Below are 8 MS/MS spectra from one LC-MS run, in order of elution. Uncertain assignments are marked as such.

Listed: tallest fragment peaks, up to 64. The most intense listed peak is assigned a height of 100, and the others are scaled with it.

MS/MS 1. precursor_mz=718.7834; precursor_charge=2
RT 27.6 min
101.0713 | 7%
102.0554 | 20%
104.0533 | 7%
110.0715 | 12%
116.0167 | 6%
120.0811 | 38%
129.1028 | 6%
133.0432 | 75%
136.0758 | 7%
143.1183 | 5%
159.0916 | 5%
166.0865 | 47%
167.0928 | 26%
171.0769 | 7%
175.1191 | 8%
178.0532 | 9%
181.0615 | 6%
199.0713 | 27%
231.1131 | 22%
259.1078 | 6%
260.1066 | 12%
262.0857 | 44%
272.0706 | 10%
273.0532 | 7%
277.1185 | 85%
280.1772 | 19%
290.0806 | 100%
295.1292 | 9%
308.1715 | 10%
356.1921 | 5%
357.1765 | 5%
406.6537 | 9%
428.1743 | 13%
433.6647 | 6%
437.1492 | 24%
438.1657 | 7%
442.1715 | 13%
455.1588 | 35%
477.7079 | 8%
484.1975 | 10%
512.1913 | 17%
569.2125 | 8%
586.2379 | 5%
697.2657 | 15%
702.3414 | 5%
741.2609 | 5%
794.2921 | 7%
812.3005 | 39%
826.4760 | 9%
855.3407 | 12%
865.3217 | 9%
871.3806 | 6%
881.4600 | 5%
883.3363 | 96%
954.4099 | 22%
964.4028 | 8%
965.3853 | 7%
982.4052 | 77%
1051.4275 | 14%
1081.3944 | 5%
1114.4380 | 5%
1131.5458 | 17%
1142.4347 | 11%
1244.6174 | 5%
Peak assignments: 290.0806: internal C[Carbamidomethyl]E | 883.3363: b9 | 277.1185: y2-H2O | 982.4052: b10 | 133.0432: Imm-C(cam) | 166.0865: y1 | 262.0857: internal C[Carbamidomethyl]E-CO | 812.3005: b8 | 120.0811: Imm-F | 455.1588: y3 | 437.1492: y3-H2O | 954.4099: a10 | 102.0554: Imm-E | 512.1913: b5 | 697.2657: b7 | 442.1715: b9(2+) | 260.1066: b3 | 110.0715: Imm-H | 855.3407: a9 | 1142.4347: b11 | 484.1975: a5 | 272.0706: internal C[Carbamidomethyl]E-H2O | 865.3217: b9-H2O | 406.6537: b8(2+) | 295.1292: y2 | 569.2125: b6 | 964.4028: b10-H2O | 104.0533: Imm-M | 794.2921: b8-H2O | 101.0713: a2 | 965.3853: b10-NH3 | 1114.4380: a11
Suggested sequence: AGMDHGQDAVC[Carbamidomethyl]EF - 99%
Molecular formula: C58H85N17O22S2 | Matched intensity: 75% | Residues the ladder does not order: A1-M3, D4-H5

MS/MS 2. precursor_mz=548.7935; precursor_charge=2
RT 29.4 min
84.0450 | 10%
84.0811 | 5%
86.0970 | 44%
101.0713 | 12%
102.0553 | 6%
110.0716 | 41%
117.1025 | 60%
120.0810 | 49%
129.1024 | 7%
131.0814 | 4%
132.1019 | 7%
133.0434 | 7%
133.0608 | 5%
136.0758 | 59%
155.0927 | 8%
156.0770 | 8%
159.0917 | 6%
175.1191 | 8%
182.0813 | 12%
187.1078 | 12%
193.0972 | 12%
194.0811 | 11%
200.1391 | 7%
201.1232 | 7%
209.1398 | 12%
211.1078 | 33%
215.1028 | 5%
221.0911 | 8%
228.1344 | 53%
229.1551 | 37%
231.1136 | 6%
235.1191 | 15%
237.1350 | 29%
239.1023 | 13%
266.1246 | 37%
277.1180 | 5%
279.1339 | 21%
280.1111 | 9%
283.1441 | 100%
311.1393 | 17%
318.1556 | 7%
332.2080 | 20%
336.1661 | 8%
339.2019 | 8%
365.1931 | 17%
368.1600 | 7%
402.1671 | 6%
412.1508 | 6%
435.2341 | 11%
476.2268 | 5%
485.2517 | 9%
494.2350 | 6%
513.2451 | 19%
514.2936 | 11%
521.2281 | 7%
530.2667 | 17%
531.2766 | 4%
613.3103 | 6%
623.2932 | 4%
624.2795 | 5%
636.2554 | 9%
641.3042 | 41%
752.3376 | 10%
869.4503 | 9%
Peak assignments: none
Suggested sequence: none found

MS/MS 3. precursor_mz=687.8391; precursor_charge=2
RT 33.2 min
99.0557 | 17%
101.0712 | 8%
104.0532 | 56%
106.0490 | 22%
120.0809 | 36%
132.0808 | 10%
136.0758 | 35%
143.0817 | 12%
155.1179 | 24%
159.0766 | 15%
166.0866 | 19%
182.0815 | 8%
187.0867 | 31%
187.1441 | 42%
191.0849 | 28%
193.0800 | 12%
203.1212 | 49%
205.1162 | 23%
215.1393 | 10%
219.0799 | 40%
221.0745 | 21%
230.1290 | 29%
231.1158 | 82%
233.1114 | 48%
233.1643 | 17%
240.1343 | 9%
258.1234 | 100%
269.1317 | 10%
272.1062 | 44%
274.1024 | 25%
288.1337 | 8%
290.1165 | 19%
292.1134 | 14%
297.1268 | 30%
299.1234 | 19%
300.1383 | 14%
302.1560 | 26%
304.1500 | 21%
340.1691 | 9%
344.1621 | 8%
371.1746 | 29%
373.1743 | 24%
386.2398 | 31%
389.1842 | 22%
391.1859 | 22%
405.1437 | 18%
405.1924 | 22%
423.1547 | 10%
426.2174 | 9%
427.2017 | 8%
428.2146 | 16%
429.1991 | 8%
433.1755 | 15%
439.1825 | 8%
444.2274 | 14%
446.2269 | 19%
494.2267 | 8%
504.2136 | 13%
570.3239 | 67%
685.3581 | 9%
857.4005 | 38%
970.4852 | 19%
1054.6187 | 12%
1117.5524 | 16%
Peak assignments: 258.1234: b2 | 570.3239: y6 | 857.4005: y9 | 120.0809: Imm-F | 386.2398: y4 | 230.1290: a2 | 405.1924: b3 | 970.4852: y10 | 1117.5524: y11 | 240.1343: internal PAA | 685.3581: y7 | 429.1991: y9(2+)
Suggested sequence: AWFLGDDPSPAAK - 99%
Molecular formula: C64H91N15O19 | Matched intensity: 25% | Residues the ladder does not order: A1-W2, G5-D6, P8-S9, P10-K13

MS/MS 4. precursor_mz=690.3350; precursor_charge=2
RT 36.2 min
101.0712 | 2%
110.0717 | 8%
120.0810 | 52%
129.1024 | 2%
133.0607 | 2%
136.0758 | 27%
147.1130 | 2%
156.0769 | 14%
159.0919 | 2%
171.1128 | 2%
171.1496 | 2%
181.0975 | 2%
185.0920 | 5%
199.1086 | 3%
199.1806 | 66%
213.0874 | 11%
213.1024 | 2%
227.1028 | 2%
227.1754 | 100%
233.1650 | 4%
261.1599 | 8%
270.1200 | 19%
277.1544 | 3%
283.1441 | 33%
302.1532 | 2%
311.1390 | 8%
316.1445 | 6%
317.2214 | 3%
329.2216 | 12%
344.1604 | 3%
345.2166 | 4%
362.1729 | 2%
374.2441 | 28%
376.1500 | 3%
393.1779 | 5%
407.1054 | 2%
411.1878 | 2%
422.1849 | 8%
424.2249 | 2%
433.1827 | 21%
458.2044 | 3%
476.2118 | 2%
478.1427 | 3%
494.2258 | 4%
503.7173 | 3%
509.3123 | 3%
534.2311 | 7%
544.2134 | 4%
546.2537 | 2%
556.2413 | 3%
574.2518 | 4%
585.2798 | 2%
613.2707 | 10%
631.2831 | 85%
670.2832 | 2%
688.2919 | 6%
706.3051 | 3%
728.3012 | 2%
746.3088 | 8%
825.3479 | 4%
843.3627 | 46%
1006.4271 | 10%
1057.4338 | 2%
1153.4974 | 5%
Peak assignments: 227.1754: b2 | 631.2831: y6 | 199.1806: a2 | 120.0810: Imm-F | 843.3627: y8 | 283.1441: internal FY-CO | 374.2441: b3 | 136.0758: Imm-Y | 433.1827: y4 | 270.1200: y3 | 156.0769: y1 | 213.0874: internal PD | 613.2707: y6-H2O | 1006.4271: y9 | 311.1390: internal FY | 746.3088: y7 | 422.1849: y8(2+) | 110.0717: Imm-H | 261.1599: internal LF | 534.2311: y5 | 316.1445: y6(2+) | 185.0920: internal PD-CO | 1153.4974: y10 | 233.1650: internal LF-CO | 825.3479: y8-H2O | 574.2518: internal PDPTY | 199.1086: internal PT | 344.1604: internal PTY-H2O | 376.1500: internal YPD | 503.7173: y9(2+) | 476.2118: internal PTYGG | 424.2249: internal LFY | 411.1878: internal PDPT | 362.1729: internal PTY | 181.0975: internal PT-H2O | 728.3012: y7-H2O | 171.1128: internal PT-CO
Suggested sequence: LLFYPDPTYGGH - 99%
Molecular formula: C67H90N14O18 | Matched intensity: 89% | Residues the ladder does not order: none

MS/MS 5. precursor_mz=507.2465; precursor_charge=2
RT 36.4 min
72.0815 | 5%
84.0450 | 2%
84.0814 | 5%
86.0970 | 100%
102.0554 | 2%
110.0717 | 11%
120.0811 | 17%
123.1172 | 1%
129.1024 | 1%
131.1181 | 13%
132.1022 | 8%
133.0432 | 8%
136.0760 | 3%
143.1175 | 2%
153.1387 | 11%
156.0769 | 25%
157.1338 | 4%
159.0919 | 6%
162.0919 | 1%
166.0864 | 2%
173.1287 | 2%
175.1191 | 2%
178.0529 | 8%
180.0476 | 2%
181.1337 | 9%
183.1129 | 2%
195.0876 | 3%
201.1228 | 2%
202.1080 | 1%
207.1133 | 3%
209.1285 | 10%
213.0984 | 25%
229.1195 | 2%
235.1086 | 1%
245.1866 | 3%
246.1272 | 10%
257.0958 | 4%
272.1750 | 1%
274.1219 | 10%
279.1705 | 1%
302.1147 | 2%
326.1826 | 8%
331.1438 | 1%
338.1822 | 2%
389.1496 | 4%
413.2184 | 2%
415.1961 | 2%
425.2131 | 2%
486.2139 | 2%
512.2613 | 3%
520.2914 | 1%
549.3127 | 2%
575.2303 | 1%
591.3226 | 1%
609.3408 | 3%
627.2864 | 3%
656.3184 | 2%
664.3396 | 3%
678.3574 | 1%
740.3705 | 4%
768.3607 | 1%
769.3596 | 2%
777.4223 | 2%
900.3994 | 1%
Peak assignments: 86.0970: Imm-L/I | 156.0769: y1 | 213.0984: y2 | 110.0717: Imm-H | 274.1219: b2 | 246.1272: a2 | 133.0432: Imm-C(cam) | 326.1826: y3 | 159.0919: Imm-W | 740.3705: y6 | 389.1496: internal C[Carbamidomethyl]LD | 627.2864: y5 | 512.2613: y4 | 195.0876: y2-H2O | 415.1961: internal LDW | 229.1195: internal LD | 201.1228: internal LD-CO | 302.1147: internal DW | 900.3994: y7 | 575.2303: internal C[Carbamidomethyl]LDW
Suggested sequence: IC[Carbamidomethyl]LDWLGH - 99%
Molecular formula: C46H68N12O12S | Matched intensity: 60% | Residues the ladder does not order: none

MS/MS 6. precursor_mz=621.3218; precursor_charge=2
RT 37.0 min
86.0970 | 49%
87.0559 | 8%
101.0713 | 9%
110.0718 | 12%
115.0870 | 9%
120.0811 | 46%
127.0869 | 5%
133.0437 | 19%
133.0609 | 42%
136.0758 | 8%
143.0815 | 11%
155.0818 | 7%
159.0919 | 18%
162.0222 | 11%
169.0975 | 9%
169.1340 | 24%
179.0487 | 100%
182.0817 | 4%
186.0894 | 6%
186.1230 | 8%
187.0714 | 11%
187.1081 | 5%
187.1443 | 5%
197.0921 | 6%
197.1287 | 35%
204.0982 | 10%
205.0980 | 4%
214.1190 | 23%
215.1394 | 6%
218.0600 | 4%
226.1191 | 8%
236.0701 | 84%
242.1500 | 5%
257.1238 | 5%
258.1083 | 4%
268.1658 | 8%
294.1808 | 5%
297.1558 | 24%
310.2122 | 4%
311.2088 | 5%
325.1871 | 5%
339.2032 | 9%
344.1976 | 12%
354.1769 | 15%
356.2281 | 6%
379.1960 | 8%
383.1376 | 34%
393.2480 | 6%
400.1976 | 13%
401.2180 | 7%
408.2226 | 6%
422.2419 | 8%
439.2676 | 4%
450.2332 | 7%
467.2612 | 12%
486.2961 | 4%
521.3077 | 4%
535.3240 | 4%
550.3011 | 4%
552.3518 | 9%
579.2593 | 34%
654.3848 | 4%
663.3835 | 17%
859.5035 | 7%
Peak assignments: 179.0487: y1 | 236.0701: y2 | 86.0970: Imm-L/I | 120.0811: Imm-F | 197.1287: internal PV | 579.2593: y5 | 383.1376: y3 | 169.1340: internal PV-CO | 297.1558: internal PAQ | 133.0437: Imm-C(cam) | 663.3835: b7 | 354.1769: internal GPAQ | 467.2612: b5 | 344.1976: internal PVF | 101.0713: Imm-Q | 169.0975: internal PA | 339.2032: b4 | 268.1658: b3 | 422.2419: internal QPVP | 226.1191: internal QP | 401.2180: internal PVFG | 859.5035: b9 | 450.2332: b5-NH3 | 155.0818: internal GP | 393.2480: internal PVPV | 311.2088: a4 | 294.1808: internal PVP | 325.1871: internal QPV | 127.0869: internal GP-CO | 205.0980: internal FG | 439.2676: a5 | 218.0600: y2-H2O
Suggested sequence: LGPAQPVPVFGC[Carbamidomethyl] - 99%
Molecular formula: C57H88N14O15S | Matched intensity: 69% | Residues the ladder does not order: L1-P3, P6-V7, P8-V9

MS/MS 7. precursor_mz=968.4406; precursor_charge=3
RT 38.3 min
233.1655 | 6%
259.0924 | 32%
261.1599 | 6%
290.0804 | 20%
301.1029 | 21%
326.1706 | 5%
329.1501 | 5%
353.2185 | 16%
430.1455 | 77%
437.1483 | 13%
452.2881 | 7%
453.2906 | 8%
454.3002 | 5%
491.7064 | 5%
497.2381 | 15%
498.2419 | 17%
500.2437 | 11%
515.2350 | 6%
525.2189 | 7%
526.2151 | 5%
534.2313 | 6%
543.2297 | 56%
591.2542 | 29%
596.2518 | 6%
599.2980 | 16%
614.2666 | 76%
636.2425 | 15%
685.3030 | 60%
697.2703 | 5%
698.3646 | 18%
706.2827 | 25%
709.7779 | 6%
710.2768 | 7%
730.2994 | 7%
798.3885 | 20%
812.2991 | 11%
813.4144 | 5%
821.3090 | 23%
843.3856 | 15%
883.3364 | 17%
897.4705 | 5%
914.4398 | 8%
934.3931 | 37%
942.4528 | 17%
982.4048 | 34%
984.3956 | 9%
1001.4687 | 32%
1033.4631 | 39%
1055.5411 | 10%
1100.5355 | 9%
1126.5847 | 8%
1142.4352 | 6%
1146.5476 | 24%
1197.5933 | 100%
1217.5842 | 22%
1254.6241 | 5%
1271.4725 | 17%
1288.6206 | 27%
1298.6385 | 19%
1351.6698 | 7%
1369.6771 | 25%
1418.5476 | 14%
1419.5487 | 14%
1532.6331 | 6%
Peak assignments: 1197.5933: y10 | 982.4048: b10 | 1001.4687: y8 | 1369.6771: y12 | 1298.6385: y11 | 698.3646: y5 | 1271.4725: b12 | 883.3364: b9 | 599.2980: y4 | 636.2425: b12(2+) | 1419.5487: b13 13C | 1418.5476: b13 | 437.1483: internal C[Carbamidomethyl]EF | 812.2991: b8 | 1100.5355: y9 | 914.4398: y7 | 710.2768: b13(2+) 13C | 1351.6698: y12-H2O | 709.7779: b13(2+) | 1142.4352: b11 | 697.2703: b7 | 491.7064: b10(2+)
Suggested sequence: AGMDHGQDAVC[Carbamidomethyl]EFIATPVSTDVNYFR as its M+3 isotope - 99%
Molecular formula: C125H186N34O42S2 | Matched intensity: 33% | Residues the ladder does not order: A1-Q7, T20-D21, N23-R26

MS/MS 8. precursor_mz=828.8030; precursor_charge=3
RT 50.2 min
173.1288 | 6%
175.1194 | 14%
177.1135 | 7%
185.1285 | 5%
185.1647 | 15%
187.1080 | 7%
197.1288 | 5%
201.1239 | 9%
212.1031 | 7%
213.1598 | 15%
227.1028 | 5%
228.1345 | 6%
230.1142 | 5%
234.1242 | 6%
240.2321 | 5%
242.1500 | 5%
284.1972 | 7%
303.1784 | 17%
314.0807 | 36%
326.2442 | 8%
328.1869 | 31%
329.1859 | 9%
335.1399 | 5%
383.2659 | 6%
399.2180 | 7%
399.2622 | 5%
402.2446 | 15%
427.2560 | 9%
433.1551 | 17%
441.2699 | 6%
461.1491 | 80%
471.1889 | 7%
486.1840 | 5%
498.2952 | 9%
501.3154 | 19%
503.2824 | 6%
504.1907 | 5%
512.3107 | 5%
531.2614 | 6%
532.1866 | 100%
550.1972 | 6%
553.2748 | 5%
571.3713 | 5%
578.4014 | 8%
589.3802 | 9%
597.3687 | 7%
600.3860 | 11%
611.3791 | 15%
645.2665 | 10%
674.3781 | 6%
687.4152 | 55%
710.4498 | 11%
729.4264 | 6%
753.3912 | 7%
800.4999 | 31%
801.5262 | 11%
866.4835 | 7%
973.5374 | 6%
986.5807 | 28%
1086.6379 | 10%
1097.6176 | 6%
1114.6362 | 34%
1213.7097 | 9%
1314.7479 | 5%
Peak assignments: 687.4152: y7 | 1114.6362: y10 | 800.4999: y8 | 328.1869: b3 | 986.5807: y9 | 501.3154: y5 | 303.1784: y3 | 611.3791: b6 | 402.2446: y4 | 213.1598: b2 | 185.1647: a2 | 175.1194: y1 | 710.4498: b7 | 600.3860: y6 | 1213.7097: y11 | 427.2560: b4 | 201.1239: internal TV | 284.1972: internal VLA | 212.1031: internal QT-H2O | 187.1080: internal SV | 441.2699: internal LDVL | 1097.6176: y10-NH3 | 228.1345: internal VQ | 383.2659: internal VLAV | 173.1288: internal TV-CO | 1314.7479: y12 | 399.2622: a4 | 185.1285: internal LA | 230.1142: internal QT
Suggested sequence: VLDVLAVMAEQTVQWLSVVVGAR as its M+1 isotope - 90%
Molecular formula: C112H187N29O32S | Matched intensity: 48% | Residues the ladder does not order: V1-L2, L5-A6, M8-Q11, G21-A22

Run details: The peptides result from digestion with trypsin. The instrument in this experiment was Q Exactive; ions were fragmented by HCD.